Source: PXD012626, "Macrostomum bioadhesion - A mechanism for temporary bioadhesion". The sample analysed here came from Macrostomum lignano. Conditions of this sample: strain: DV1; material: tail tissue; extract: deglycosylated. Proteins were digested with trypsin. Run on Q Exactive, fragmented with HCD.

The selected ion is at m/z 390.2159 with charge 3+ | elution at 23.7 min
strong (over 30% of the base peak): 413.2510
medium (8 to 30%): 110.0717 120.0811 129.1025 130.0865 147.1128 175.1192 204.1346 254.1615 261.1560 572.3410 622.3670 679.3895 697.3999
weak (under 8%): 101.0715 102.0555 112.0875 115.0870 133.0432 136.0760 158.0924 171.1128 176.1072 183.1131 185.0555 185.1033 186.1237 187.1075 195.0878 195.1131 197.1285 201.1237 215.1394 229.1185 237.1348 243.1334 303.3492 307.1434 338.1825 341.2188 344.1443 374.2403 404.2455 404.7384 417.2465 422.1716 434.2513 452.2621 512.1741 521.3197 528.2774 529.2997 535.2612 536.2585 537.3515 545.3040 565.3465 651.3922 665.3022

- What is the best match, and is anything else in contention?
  {"IDDPRPTIGGK": 0.99}

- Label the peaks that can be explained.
  imm. R-NH3	112.09
y1-H2O+	129.10
y1-NH3+	130.09
y1+	147.11
internal-IG	171.11
y2-H2O+	186.12
y2-NH3+	187.11
internal-TI-H2O	197.13
a2+	201.12
y2+	204.13
internal-TI	215.14
b2+	229.12
internal-PR	254.16
y3+	261.16
b3+	344.14
y4+	374.24
y8-H2O++	404.25
y8-NH3++	404.74
y8++	413.25
internal-PRPT	452.26
y10++	528.28
internal-PRPTI	565.35
y6+	572.34
internal-PRPTIG	622.37